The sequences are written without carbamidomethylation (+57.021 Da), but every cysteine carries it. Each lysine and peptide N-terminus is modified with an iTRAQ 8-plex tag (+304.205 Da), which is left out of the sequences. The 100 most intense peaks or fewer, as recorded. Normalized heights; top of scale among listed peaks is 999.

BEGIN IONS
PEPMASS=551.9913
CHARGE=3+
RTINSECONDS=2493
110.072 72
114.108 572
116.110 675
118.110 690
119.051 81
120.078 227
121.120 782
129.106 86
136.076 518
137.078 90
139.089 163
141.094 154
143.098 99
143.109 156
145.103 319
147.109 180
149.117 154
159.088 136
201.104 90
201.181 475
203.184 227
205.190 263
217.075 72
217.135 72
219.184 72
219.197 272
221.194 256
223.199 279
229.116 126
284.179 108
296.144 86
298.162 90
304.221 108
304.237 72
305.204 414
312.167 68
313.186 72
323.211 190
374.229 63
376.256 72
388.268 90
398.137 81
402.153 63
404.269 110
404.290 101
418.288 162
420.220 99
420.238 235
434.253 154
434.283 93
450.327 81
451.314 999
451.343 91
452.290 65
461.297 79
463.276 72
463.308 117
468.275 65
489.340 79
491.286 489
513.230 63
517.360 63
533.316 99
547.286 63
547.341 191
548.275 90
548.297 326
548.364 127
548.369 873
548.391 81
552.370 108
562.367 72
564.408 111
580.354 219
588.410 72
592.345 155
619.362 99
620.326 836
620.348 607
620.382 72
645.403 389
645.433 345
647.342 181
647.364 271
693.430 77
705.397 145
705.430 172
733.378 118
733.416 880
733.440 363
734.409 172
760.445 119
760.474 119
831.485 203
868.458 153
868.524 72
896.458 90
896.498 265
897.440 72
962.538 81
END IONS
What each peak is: 451.314 = y_1 +K, 548.369 = y_2 +P, 645.433 = y_3 +P, 323.211 = y_3^2+, 461.297 = y_5^2+ +YI, 491.286 = b_1 +W, 620.326 = b_2 +E, 733.416 = b_3 +L, 896.498 = b_4 +Y, 434.283 = y_1-NH3, 592.345 = a_2, 705.430 = a_3, 136.076 = imm(Y), 159.088 = imm(W), 114.108 = tag reporter, 116.110 = tag reporter, 118.110 = tag reporter, 121.120 = tag reporter, 137.078 = imm(Y) M+1
Interpretation: WELYIPPK
Match probability: 0.99
Mods: only the fixed ones
Precursor mass error: -13.9 ppm
Bond coverage: 7 of 7
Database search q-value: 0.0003
From protein: 1,4-alpha-glucan-branching enzyme (GBE1, Q6T308)
Stretches of unproven order: none

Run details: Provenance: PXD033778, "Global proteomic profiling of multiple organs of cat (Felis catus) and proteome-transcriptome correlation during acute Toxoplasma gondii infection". The analysed material came from Felis catus. Sample conditions: time: 7 days post-infection. The proteins had been digested by trypsin. Instrument | TripleTOF 5600.